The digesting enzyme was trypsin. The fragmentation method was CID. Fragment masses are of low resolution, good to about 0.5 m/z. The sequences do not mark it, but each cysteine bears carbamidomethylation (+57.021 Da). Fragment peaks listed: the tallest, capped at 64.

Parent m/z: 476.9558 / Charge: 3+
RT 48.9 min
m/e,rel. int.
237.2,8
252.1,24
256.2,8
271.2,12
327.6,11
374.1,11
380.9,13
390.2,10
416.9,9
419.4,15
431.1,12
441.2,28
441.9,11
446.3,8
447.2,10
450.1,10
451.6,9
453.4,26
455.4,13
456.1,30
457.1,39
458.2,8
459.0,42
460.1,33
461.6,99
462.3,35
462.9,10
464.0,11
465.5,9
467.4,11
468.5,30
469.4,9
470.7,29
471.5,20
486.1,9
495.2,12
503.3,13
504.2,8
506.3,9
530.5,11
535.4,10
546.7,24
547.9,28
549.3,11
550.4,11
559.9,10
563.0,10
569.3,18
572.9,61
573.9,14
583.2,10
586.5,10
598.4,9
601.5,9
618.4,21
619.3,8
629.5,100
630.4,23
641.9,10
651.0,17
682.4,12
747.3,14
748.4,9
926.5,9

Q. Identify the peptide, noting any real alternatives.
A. VLRSILEDLRSK
Reliability: secure
Other possibilities: none

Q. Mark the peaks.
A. {"374.1": "y(6)²⁺", "390.2": "y(3)", "456.1": "b(4)", "503.3": "y(4)", "569.3": "b(5)", "598.4": "b(10)²⁺", "618.4": "y(5)", "619.3": "y(5)+i", "641.9": "b(11)²⁺", "682.4": "b(6)", "747.3": "y(6)", "926.5": "b(8)"}

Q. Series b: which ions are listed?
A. b4, b5, b6, b8, b10 and b11.

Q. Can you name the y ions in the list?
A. y3, y4, y5 and y6.

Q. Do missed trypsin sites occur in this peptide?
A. Missed after R3 and R10; count 2.